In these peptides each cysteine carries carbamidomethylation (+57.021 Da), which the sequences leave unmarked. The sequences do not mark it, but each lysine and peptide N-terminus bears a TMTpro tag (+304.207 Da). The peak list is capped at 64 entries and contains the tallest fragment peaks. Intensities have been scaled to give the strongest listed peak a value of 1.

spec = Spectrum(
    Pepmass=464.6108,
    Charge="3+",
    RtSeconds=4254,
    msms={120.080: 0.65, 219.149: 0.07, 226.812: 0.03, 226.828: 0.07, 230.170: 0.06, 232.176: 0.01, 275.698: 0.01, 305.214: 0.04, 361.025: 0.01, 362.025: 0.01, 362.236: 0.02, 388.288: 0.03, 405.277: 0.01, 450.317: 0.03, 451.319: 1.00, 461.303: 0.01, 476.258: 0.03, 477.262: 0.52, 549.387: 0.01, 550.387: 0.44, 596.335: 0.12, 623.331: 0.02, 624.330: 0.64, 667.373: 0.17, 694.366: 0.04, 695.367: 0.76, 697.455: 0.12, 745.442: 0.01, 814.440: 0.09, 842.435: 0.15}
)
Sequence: GDFAFVK
Match confidence: 99%
Molecular formula: C54[13C]14H104N10[15N]4O16
Error: -0.0 ppm
Matched intensity: 91%
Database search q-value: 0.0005
Protein match: 3-oxoacid CoA-transferase subunit A (Bd2096, Q6MLB8)
Position in protein: 150-156
Observed mass: 1390.811 Da
Residues the ladder does not order: none
Annotation: 120.08 Imm-F, 275.70 y2++, 305.21 whole tag, 362.24 b1, 451.32 y1, 477.26 b2, 550.39 y2, 596.34 a3, 624.33 b3, 667.37 a4, 695.37 b4, 697.46 y3, 814.44 a5, 842.44 b5

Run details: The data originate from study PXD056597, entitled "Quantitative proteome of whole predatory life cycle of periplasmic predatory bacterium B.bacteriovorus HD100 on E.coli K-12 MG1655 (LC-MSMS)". The sample was taken from Bdellovibrio bacteriovorus HD100. Sample details: strain: HD100 and K-12 MG1655; material: cell pellet; genotype: wild type; medium: Ca/HEPES buffer. The proteins underwent trypsin digestion. Instrument: Orbitrap Fusion Lumos.